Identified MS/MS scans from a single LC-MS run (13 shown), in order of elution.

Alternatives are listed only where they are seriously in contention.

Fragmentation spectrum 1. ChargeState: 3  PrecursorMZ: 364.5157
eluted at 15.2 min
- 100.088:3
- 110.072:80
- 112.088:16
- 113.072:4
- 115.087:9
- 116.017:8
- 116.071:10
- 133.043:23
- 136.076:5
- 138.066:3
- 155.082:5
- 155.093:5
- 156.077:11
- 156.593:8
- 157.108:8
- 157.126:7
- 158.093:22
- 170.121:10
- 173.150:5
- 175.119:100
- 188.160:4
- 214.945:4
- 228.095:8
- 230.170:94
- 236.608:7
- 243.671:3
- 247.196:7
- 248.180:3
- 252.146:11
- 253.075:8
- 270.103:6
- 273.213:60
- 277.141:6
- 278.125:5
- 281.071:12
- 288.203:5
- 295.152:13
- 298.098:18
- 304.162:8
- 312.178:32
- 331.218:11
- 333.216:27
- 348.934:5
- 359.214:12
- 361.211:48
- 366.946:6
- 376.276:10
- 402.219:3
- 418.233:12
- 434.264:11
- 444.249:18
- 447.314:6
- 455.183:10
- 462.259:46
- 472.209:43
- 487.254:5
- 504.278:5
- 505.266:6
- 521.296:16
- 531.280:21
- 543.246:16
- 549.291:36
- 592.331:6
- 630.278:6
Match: [+229.1629]-MTSAC[+57.0215]HR
Assignment confidence: high, 99%
Modifications: a TMT 6/10/11-plex tag on the N-terminus and carbamidomethylation on C5
From protein: Mitochondrial import inner membrane translocase subunit Tim10 (Timm10, P62073)
Organism: Mus musculus
Peak assignments:
175.12 → y1
312.18 → y2
156.59 → y2^2
472.21 → y3
236.61 → y3^2
543.25 → y4
630.28 → y5
361.21 → b1
462.26 → b2
549.29 → b3
157.11 → y1-18
158.09 → y1-17
295.15 → y2-17
455.18 → y3-17
228.10 → y3-17^2
444.25 → b2-18
531.28 → b3-18
333.22 → a1
434.26 → a2
521.30 → a3
270.10 → int(C[+57.0215]H-28)
298.10 → int(C[+57.0215]H)
110.07 → immonium H
112.09 → immonium R-17
133.04 → immonium C(cam)
230.17 → whole tag

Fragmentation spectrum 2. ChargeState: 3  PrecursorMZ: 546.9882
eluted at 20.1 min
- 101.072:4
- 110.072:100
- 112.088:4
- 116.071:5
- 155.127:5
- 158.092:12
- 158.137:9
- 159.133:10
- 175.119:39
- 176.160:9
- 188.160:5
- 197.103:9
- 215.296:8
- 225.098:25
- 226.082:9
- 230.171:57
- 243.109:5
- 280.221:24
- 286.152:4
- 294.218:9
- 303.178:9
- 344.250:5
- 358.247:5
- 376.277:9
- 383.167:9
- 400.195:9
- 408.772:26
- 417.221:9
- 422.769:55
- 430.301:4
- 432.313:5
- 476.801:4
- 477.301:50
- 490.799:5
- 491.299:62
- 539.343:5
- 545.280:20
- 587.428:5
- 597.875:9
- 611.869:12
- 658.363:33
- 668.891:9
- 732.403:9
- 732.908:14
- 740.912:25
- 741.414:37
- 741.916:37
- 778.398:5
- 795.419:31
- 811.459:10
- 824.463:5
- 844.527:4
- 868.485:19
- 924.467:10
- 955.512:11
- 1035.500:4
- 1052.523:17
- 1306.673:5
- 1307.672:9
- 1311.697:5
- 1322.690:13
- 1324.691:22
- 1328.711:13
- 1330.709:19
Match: [+229.1629]-K[+229.1629]QEHLQNQR
Assignment confidence: high, 99%
Modifications: a TMT 6/10/11-plex tag on the N-terminus and a TMT 6/10/11-plex tag on K1
From protein: Xin actin-binding repeat-containing protein 2 (Xirp2, Q4U4S6)
Organism: Mus musculus
Peak assignments:
175.12 → y1
303.18 → y2
417.22 → y3
545.28 → y4
658.36 → y5
795.42 → y6
924.47 → y7
1052.52 → y8
587.43 → b1
294.22 → b1^2
358.25 → b2^2
844.53 → b3
422.77 → b3^2
491.30 → b4^2
611.87 → b6^2
668.89 → b7^2
158.09 → y1-17
286.15 → y2-17
400.20 → y3-17
778.40 → y6-17
1035.50 → y8-17
243.11 → int(QN)
101.07 → immonium Q
110.07 → immonium H
112.09 → immonium R-17
230.17 → whole tag

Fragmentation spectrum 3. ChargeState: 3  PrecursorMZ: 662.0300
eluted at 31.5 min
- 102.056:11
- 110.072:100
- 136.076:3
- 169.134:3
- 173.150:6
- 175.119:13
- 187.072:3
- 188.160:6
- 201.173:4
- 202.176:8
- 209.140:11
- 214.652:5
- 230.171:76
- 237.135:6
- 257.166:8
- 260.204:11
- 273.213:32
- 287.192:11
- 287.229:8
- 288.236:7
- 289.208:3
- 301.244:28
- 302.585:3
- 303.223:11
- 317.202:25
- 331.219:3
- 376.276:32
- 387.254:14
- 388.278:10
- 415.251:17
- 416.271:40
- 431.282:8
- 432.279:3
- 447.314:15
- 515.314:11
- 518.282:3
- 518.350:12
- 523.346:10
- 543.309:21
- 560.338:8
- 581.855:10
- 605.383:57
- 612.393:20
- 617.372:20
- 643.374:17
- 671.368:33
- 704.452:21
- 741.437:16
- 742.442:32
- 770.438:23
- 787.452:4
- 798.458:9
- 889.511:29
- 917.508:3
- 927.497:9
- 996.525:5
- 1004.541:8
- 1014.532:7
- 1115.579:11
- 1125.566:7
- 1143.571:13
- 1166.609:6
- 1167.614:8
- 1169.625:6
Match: [+229.1629]-SVPVEGESEHVSAAK[+229.1629]
Assignment confidence: high, 99%
Modifications: a TMT 6/10/11-plex tag on the N-terminus and a TMT 6/10/11-plex tag on K15
From protein: General vesicular transport factor p115 (Uso1, Q9Z1Z0)
Organism: Mus musculus
Peak assignments:
376.28 → y1
447.31 → y2
518.35 → y3
605.38 → y4
704.45 → y5
317.20 → b1
416.27 → b2
612.39 → b4
741.44 → b5
798.46 → b6
927.50 → b7
1014.53 → b8
1143.57 → b9
996.53 → b8-18
1125.57 → b9-18
289.21 → a1
388.28 → a2
1115.58 → a9
187.07 → int(EG)
209.14 → int(HV-28)
237.14 → int(HV)
102.06 → immonium E
110.07 → immonium H
230.17 → whole tag

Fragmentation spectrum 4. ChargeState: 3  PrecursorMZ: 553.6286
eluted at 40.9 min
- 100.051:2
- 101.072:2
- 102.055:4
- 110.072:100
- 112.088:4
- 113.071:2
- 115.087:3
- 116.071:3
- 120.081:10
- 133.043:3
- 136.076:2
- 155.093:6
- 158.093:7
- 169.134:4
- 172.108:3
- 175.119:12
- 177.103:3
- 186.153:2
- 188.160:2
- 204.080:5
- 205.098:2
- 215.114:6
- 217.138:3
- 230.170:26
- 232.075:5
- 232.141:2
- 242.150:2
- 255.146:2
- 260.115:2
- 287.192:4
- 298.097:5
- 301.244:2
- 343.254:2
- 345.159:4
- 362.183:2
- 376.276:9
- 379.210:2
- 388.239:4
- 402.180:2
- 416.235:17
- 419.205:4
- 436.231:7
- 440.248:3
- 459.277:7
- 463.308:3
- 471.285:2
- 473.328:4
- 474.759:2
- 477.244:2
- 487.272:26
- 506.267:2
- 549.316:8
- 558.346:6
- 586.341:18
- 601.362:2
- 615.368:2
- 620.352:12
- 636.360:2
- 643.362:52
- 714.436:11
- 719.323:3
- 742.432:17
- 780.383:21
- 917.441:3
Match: [+229.1629]-GEAVGVHC[+57.0215]ALGFGR
Assignment confidence: high, 99%
Modifications: a TMT 6/10/11-plex tag on the N-terminus and carbamidomethylation on C8
From protein: Dual specificity protein phosphatase 23 (Dusp23, Q6NT99)
Organism: Mus musculus
Peak assignments:
175.12 → y1
232.14 → y2
379.21 → y3
436.23 → y4
549.32 → y5
620.35 → y6
780.38 → y7
917.44 → y8
287.19 → b1
416.24 → b2
487.27 → b3
586.34 → b4
643.36 → b5
742.43 → b6
440.25 → b7^2
158.09 → y1-17
215.11 → y2-17
362.18 → y3-17
419.21 → y4-17
388.24 → a2
459.28 → a3
558.35 → a4
615.37 → a5
714.44 → a6
177.10 → int(GF-28)
204.08 → int(C[+57.0215]A-28)
205.10 → int(GF)
232.08 → int(C[+57.0215]A)
242.15 → int(ALG)
298.10 → int(HC[+57.0215])
345.16 → int(C[+57.0215]AL)
402.18 → int(C[+57.0215]ALG)
102.06 → immonium E
110.07 → immonium H
112.09 → immonium R-17
120.08 → immonium F
133.04 → immonium C(cam)
230.17 → whole tag

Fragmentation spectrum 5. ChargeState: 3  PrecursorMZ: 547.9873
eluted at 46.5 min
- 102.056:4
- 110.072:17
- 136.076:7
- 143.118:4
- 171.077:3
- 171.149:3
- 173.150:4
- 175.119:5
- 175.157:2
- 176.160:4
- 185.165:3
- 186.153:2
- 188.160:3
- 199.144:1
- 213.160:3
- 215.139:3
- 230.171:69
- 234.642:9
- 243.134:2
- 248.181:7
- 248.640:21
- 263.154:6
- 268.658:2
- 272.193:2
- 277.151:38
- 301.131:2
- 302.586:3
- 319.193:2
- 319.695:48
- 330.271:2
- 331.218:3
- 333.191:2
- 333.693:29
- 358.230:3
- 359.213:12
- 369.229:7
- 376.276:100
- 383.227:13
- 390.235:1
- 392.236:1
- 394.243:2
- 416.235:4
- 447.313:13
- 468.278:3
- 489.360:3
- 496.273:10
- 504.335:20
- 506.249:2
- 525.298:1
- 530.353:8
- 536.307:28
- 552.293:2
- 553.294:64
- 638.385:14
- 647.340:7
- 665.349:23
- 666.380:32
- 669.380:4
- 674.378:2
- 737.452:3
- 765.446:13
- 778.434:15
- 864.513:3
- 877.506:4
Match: [+229.1629]-EHGIVVLEC[+57.0215]K[+229.1629]
Assignment confidence: high, 99%
Modifications: a TMT 6/10/11-plex tag on the N-terminus, carbamidomethylation on C9 and a TMT 6/10/11-plex tag on K10
From protein: Obscurin-like protein 1 (Obsl1, D3YYU8)
Organism: Mus musculus
Peak assignments:
376.28 → y1
536.31 → y2
268.66 → y2^2
665.35 → y3
778.43 → y4
877.51 → y5
359.21 → b1
496.27 → b2
248.64 → b2^2
553.29 → b3
277.15 → b3^2
666.38 → b4
333.69 → b4^2
765.45 → b5
383.23 → b5^2
864.51 → b6
647.34 → y3-18
331.22 → a1
468.28 → a2
525.30 → a3
638.39 → a4
737.45 → a5
171.15 → int(VV-28)
185.17 → int(IV-28)
199.14 → int(VV)
213.16 → int(IV)
215.14 → int(LE-28)
243.13 → int(LE)
102.06 → immonium E
110.07 → immonium H
230.17 → whole tag

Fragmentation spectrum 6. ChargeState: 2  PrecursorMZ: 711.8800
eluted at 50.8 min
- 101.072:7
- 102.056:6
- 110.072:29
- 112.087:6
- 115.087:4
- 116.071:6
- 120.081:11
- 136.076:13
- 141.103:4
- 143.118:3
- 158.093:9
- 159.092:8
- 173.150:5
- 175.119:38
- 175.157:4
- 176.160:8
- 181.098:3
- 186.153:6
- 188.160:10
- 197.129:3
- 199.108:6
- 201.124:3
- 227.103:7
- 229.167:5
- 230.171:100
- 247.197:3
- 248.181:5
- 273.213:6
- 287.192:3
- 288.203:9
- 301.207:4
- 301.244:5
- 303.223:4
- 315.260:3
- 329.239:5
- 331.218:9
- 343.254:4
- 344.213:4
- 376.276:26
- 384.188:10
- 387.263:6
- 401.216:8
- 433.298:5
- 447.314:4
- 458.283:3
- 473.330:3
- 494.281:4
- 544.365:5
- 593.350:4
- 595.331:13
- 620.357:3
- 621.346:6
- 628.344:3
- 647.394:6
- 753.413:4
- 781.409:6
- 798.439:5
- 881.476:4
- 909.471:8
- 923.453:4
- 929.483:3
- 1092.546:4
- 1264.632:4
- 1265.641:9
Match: [+229.1629]-TYTWQIPER
Assignment confidence: fairly high, 90%
Modifications: a TMT 6/10/11-plex tag on the N-terminus
From protein: Ceruloplasmin (Cp, Q61147)
Organism: Mus musculus
Peak assignments:
175.12 → y1
401.22 → y3
929.48 → y7
1092.55 → y8
331.22 → b1
494.28 → b2
595.33 → b3
781.41 → b4
909.47 → b5
158.09 → y1-17
384.19 → y3-17
303.22 → a1
753.41 → a4
881.48 → a5
101.07 → immonium Q
102.06 → immonium E
112.09 → immonium R-17
136.08 → immonium Y
159.09 → immonium W
230.17 → whole tag

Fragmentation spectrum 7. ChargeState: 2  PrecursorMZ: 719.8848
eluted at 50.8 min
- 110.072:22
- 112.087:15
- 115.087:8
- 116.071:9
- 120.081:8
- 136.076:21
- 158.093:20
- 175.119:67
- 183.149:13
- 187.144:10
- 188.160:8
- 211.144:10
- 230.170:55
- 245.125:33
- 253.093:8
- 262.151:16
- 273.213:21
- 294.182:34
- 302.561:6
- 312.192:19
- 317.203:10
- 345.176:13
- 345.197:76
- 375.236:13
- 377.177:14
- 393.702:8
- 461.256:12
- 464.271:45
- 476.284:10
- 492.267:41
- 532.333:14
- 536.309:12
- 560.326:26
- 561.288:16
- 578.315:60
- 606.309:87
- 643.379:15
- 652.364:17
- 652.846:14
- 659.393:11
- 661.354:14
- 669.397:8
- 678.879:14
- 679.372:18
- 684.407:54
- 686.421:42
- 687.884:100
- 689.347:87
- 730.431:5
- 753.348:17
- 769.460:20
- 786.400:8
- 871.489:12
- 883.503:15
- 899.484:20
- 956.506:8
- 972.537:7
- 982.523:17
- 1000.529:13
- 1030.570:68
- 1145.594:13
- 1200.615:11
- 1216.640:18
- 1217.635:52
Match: [+229.1629]-DFNM[+15.9949]PLTISR
Assignment confidence: high, 99%
Modifications: a TMT 6/10/11-plex tag on the N-terminus and oxidation on M4
From protein: LIM domain-binding protein 3 (Ldb3, Q9JKS4)
Organism: Mus musculus
Peak assignments:
175.12 → y1
262.15 → y2
375.24 → y3
476.28 → y4
686.42 → y6
345.20 → b1
492.27 → b2
606.31 → b3
753.35 → b4
158.09 → y1-17
245.13 → y2-17
669.40 → y6-17
769.46 → y7-64
883.50 → y8-64
1030.57 → y9-64
689.35 → b4-64
786.40 → b5-64
899.48 → b6-64
1000.53 → b7-64
317.20 → a1
464.27 → a2
578.32 → a3
687.88 → p-64^2
294.18 → int(PLT-18)
312.19 → int(PLT)
112.09 → immonium R-17
120.08 → immonium F
230.17 → whole tag
Probable second peptide in the scan: [+229.1629]-GSSVVAYEGQSWHDYC[+57.0215]FHC[+57.0215]K[+229.1629], charge 4, m/z 719.59; its peaks: b3 461.26, y2 536.31, b4 560.33, b5 659.39, b6 730.43

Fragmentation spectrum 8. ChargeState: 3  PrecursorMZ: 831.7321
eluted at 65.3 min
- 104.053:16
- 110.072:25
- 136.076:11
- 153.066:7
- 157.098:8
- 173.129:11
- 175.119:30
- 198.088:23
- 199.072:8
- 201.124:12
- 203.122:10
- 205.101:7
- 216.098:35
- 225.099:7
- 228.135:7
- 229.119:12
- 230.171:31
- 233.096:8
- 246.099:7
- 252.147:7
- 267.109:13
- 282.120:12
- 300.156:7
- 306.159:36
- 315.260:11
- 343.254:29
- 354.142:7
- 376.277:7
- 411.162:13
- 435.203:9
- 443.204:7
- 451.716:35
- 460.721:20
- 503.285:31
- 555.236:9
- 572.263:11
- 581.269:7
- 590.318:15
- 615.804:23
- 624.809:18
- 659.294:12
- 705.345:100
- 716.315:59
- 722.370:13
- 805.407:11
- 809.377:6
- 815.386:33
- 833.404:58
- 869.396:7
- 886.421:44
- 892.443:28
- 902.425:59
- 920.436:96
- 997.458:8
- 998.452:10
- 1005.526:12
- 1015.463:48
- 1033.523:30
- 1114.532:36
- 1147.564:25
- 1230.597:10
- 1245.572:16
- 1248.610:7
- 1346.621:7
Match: [+229.1629]-LC[+57.0215]SDQSLNTMVEAVGSHEMR
Assignment confidence: high, 99%
Modifications: a TMT 6/10/11-plex tag on the N-terminus and carbamidomethylation on C2
From protein: Perilipin-4 (Plin4, O88492)
Organism: Mus musculus
Peak assignments:
175.12 → y1
306.16 → y2
435.20 → y3
572.26 → y4
659.29 → y5
716.32 → y6
815.39 → y7
886.42 → y8
1015.46 → y9
1114.53 → y10
1245.57 → y11
1346.62 → y12
343.25 → b1
503.29 → b2
590.32 → b3
705.35 → b4
833.40 → b5
920.44 → b6
1033.52 → b7
1147.56 → b8
1248.61 → b9
555.24 → y4-17
869.40 → y8-17
997.46 → y9-18
902.43 → b6-18
1230.60 → b9-18
315.26 → a1
805.41 → a5
892.44 → a6
1005.53 → a7
157.10 → int(VG)
173.13 → int(SL-28)
198.09 → int(QS-18)
201.12 → int(SL)
205.10 → int(TM-28)
216.10 → int(QS)
225.10 → int(SH)
228.14 → int(LN)
229.12 → int(VE)
233.10 → int(TM)
267.11 → int(HE)
282.12 → int(GSH)
300.16 → int(VEA)
354.14 → int(SHE)
411.16 → int(GSHE)
104.05 → immonium M
110.07 → immonium H
230.17 → whole tag

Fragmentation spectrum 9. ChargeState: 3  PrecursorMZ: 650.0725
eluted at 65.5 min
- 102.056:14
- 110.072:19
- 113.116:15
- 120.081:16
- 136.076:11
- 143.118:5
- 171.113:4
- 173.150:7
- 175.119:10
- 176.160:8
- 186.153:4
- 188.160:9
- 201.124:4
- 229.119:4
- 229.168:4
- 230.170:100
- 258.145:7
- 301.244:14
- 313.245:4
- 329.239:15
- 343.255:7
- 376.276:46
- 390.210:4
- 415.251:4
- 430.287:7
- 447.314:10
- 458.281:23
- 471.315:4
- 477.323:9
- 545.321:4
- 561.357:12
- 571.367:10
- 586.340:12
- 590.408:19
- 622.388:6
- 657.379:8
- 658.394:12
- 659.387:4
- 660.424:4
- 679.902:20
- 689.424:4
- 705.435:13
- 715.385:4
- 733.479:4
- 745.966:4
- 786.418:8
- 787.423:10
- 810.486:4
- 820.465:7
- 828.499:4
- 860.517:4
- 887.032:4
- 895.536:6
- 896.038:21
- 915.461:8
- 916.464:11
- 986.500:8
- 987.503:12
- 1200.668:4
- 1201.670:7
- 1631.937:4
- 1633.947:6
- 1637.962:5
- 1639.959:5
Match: [+229.1629]-VELSLK[+229.1629]DDLTK[+229.1629]
Assignment confidence: high, 99%
Modifications: a TMT 6/10/11-plex tag on the N-terminus, a TMT 6/10/11-plex tag on K6 and a TMT 6/10/11-plex tag on K11
From protein: Filamin-A-interacting protein 1 (Filip1, Q9CS72)
Organism: Mus musculus
Peak assignments:
376.28 → y1
477.32 → y2
590.41 → y3
705.44 → y4
820.47 → y5
689.42 → y8^2
745.97 → y9^2
810.49 → y10^2
329.24 → b1
458.28 → b2
571.37 → b3
658.39 → b4
622.39 → b7^2
679.90 → b8^2
301.24 → a1
430.29 → a2
102.06 → immonium E
230.17 → whole tag
Probable second peptide in the scan: [+229.1629]-LQDAEEAVEAVNAK[+229.1629], charge 3, m/z 649.03; its peaks: y2 447.31, b2 471.32, y3 561.36, b3 586.34, b4 657.38, y4 660.42, b5 786.42, b6 915.46, b7 986.50

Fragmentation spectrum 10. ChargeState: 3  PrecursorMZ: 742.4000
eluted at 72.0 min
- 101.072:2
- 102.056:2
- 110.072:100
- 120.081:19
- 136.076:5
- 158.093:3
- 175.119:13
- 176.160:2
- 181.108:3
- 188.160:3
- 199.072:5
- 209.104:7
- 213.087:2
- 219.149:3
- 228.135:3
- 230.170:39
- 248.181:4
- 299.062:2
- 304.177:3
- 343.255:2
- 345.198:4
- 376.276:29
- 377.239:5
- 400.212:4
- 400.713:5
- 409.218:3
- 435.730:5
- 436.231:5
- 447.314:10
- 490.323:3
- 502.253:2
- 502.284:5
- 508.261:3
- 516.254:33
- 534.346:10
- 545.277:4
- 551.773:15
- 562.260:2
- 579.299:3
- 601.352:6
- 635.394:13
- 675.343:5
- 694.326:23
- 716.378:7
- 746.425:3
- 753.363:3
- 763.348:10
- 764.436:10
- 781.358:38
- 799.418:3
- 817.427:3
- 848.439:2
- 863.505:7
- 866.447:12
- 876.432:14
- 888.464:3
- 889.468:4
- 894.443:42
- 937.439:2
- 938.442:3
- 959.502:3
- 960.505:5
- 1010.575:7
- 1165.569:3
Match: [+229.1629]-DYADSIHAIFVETSAK[+229.1629]
Assignment confidence: high, 99%
Modifications: a TMT 6/10/11-plex tag on the N-terminus and a TMT 6/10/11-plex tag on K16
From protein: Ras-related protein Rab-22A (Rab22a, P35285)
Organism: Mus musculus
Peak assignments:
376.28 → y1
447.31 → y2
534.35 → y3
635.39 → y4
764.44 → y5
863.51 → y6
1010.58 → y7
345.20 → b1
508.26 → b2
579.30 → b3
694.33 → b4
781.36 → b5
894.44 → b6
516.25 → b7^2
551.77 → b8^2
746.43 → y5-18
763.35 → b5-18
876.43 → b6-18
753.36 → a5
866.45 → a6
181.11 → int(HA-28)
209.10 → int(HA)
409.22 → int(SIHA)
102.06 → immonium E
110.07 → immonium H
120.08 → immonium F
136.08 → immonium Y
230.17 → whole tag
Probable second peptide in the scan: [+229.1629]-GTGGVDTAAVGAVFDISNADR, charge 3, m/z 741.38; its peaks: y1 175.12, b4 502.28, y5 562.26, b5 601.35, y6 675.34, b6 716.38, b7 817.43, b8 888.46, y8 937.44, b9 959.50

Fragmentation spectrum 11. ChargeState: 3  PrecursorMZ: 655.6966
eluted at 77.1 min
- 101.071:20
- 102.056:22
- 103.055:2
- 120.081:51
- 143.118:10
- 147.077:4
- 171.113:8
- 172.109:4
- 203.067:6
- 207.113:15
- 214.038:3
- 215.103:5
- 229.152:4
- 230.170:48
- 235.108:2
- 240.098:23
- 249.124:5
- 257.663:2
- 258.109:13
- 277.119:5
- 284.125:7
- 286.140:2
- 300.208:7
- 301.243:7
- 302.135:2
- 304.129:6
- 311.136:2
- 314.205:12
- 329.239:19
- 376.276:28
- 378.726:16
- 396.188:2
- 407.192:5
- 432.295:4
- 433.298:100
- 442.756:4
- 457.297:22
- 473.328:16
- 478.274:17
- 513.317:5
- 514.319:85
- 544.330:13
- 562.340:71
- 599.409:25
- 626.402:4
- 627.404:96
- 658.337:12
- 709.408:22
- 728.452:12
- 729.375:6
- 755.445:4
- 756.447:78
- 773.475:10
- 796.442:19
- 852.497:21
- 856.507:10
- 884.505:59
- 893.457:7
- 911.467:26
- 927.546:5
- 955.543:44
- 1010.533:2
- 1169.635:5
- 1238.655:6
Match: [+229.1629]-VQGLEQAVDSFEGK[+229.1629]
Assignment confidence: high, 99%
Modifications: a TMT 6/10/11-plex tag on the N-terminus and a TMT 6/10/11-plex tag on K14
From protein: BAG family molecular chaperone regulator 3 (Bag3, Q9JLV1)
Organism: Mus musculus
Peak assignments:
376.28 → y1
433.30 → y2
562.34 → y3
709.41 → y4
796.44 → y5
911.47 → y6
1010.53 → y7
329.24 → b1
457.30 → b2
514.32 → b3
627.40 → b4
756.45 → b5
884.51 → b6
955.54 → b7
1169.64 → b9
544.33 → y3-18
893.46 → y6-18
1238.66 → b10-18
301.24 → a1
599.41 → a4
728.45 → a5
856.51 → a6
927.55 → a7
143.12 → int(GL-28)
171.11 → int(GL)
203.07 → int(DS)
207.11 → int(SF-28)
215.10 → int(VD)
235.11 → int(SF)
240.10 → int(EQ-18)
249.12 → int(FE-28)
258.11 → int(EQ)
277.12 → int(FE)
284.13 → int(VDS-18)
286.14 → int(AVD)
302.14 → int(VDS)
101.07 → immonium Q
102.06 → immonium E
120.08 → immonium F
230.17 → whole tag

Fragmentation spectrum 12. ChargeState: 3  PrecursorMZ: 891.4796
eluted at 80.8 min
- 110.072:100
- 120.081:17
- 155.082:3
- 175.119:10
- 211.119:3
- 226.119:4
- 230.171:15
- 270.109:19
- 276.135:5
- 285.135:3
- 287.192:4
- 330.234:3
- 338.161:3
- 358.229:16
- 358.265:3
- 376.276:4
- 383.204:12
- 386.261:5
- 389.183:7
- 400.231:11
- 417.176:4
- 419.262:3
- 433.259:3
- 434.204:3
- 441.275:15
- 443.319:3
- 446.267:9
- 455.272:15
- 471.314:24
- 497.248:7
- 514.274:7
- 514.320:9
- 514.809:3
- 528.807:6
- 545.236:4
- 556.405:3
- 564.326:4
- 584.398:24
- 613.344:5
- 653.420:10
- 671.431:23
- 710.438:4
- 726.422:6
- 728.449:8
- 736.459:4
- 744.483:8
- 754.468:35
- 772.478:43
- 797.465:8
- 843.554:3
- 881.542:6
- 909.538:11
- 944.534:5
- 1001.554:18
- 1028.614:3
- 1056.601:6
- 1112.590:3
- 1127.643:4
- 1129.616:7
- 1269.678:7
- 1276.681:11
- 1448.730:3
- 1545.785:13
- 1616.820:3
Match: [+229.1629]-QLISTHFAPGDFQGFALVNPQR
Assignment confidence: high, 99%
Modifications: a TMT 6/10/11-plex tag on the N-terminus
From protein: Basement membrane-specific heparan sulfate proteoglycan core protein (Hspg2, Q05793)
Organism: Mus musculus
Peak assignments:
175.12 → y1
400.23 → y3
514.27 → y4
613.34 → y5
726.42 → y6
797.47 → y7
944.53 → y8
1001.55 → y9
1129.62 → y10
1276.68 → y11
1448.73 → y13
1545.79 → y14
1616.82 → y15
358.23 → b1
471.31 → b2
584.40 → b3
671.43 → b4
772.48 → b5
909.54 → b6
455.27 → b6^2
1056.60 → b7
528.81 → b7^2
1127.64 → b8
564.33 → b8^2
383.20 → y3-17
497.25 → y4-17
1112.59 → y10-17
653.42 → b4-18
754.47 → b5-18
446.27 → b6-18^2
330.23 → a1
443.32 → a2
556.41 → a3
744.48 → a5
881.54 → a6
1028.61 → a7
155.08 → int(PG)
226.12 → int(PQ)
270.11 → int(PGD)
276.14 → int(FQ)
285.14 → int(HF)
417.18 → int(PGDF)
545.24 → int(PGDFQ)
110.07 → immonium H
120.08 → immonium F
230.17 → whole tag

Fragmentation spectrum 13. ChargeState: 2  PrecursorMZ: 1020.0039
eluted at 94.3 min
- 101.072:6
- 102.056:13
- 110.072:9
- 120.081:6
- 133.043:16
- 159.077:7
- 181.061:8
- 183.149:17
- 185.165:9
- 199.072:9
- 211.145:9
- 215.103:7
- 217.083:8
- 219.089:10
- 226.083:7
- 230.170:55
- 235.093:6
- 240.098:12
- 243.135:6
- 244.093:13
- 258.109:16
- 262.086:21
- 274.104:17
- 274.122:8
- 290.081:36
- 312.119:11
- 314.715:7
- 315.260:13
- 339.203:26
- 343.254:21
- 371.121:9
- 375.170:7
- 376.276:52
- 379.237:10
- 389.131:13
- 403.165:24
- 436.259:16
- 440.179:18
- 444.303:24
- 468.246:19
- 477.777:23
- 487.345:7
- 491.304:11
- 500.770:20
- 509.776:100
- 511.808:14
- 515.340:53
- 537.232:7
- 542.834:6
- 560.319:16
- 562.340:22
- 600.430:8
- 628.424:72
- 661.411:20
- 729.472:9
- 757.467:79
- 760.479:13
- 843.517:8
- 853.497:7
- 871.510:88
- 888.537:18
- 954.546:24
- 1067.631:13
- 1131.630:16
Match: [+229.1629]-ITALENM[+15.9949]LC[+57.0215]ELVDGTD
Assignment confidence: high, 99%
Modifications: a TMT 6/10/11-plex tag on the N-terminus, oxidation on M7 and carbamidomethylation on C9
From protein: Coronin-6 (Coro6, Q920M5)
Organism: Mus musculus
Peak assignments:
235.09 → y2
343.25 → b1
444.30 → b2
515.34 → b3
628.42 → b4
757.47 → b5
871.51 → b6
1131.63 → b8
217.08 → y2-18
274.10 → y3-18
389.13 → y4-18
853.50 → b6-18
954.55 → b7-64
1067.63 → b8-64
315.26 → a1
487.35 → a3
600.43 → a4
729.47 → a5
843.52 → a6
375.17 → int(NM[+15.9949]L)
403.17 → int(LC[+57.0215]E)
102.06 → immonium E
133.04 → immonium C(cam)
230.17 → whole tag

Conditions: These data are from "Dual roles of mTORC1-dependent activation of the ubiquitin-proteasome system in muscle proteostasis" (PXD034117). Organism of origin: Mus musculus. The sample: material: skeletal muscle. Protease: trypsin. Note that the instrument was Q Exactive HF.